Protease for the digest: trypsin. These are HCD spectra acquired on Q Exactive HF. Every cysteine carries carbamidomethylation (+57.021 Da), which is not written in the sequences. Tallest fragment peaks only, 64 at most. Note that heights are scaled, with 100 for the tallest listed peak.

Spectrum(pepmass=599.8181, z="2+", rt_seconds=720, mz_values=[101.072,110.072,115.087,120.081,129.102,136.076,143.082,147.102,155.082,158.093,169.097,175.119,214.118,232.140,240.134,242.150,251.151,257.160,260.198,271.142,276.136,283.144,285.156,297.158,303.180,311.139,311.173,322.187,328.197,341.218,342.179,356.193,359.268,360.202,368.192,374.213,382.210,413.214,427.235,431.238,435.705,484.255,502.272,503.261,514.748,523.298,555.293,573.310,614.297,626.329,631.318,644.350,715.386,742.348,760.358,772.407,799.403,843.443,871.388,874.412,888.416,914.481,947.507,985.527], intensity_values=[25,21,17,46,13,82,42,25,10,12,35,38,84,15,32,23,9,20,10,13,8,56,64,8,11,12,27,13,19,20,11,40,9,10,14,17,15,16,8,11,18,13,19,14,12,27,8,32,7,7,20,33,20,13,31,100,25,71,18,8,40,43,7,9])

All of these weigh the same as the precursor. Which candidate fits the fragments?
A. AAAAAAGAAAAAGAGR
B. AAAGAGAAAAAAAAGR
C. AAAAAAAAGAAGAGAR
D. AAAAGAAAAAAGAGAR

A, peptide AAAAAAGAAAAAGAGR.

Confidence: 99%
Peak identities:
  115.087 a2
  143.082 b2
  158.093 y1-17
  175.119 y1
  214.118 b3
  232.140 y2
  257.160 a4
  271.142 int(AAAG)
  285.156 b4
  303.180 y3
  328.197 a5
  356.193 b5
  360.202 y4
  427.235 b6
  431.238 y5
  484.255 b7
  502.272 y6
  555.293 b8
  573.310 y7
  626.329 b9
  644.350 y8
  715.386 y9
  772.407 y10
  843.443 y11
  914.481 y12
  985.527 y13